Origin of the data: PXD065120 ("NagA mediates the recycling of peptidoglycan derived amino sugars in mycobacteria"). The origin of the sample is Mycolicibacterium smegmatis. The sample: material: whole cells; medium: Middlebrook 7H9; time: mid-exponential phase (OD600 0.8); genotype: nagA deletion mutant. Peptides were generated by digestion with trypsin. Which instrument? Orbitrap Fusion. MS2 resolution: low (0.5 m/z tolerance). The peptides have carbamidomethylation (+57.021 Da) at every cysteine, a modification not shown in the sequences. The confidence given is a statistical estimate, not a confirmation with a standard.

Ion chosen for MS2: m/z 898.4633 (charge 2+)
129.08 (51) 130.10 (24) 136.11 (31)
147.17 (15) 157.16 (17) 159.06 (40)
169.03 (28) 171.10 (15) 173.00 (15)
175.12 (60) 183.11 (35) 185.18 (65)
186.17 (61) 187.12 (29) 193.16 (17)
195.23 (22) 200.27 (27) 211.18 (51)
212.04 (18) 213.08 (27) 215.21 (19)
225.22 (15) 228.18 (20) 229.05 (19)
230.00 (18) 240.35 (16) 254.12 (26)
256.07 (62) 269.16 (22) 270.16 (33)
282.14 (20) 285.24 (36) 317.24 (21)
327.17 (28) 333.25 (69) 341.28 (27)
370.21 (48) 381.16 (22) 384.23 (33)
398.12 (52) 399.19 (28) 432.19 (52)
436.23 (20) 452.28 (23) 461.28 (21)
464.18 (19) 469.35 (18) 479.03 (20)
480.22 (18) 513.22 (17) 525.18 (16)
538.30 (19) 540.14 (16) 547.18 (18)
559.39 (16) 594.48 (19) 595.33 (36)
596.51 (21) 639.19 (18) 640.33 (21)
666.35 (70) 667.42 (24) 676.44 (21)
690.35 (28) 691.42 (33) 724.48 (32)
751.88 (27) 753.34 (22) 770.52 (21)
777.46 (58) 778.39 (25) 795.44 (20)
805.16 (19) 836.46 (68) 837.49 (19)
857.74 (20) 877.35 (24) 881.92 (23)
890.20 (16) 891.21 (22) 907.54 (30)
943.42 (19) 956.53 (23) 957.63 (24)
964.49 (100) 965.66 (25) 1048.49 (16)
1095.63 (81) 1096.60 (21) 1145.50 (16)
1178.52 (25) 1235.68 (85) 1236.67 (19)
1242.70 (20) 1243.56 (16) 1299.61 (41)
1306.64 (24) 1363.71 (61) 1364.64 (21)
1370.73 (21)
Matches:
1. VGVLGAGM[Oxidation]MGAGIAYVSAR - 75%
2. VGVLGAGMM[Oxidation]GAGIAYVSAR - 25%
Localization is not certain.
Protein's organism: Mycolicibacterium smegmatis; Neutral mass: 1794.912 Da
Peak identities, taking the likeliest candidate: 129.08 (a2), 136.11 (immonium Y), 157.16 (b2), 175.12 (y1), 228.18 (a3 or y2-18), 256.07 (b3), 333.25 (y3), 341.28 (a4), 432.19 (y4), 469.35 (a6), 595.33 (y5), 666.35 (y6), 667.42 (y6 isotope), 836.46 (y8), 837.49 (y8 isotope), 907.54 (y9), 964.49 (y10), 965.66 (y10 isotope), 1095.63 (y11), 1096.60 (y11 isotope), 1242.70 (y12), 1243.56 (y12 isotope), 1299.61 (y13), 1370.73 (y14)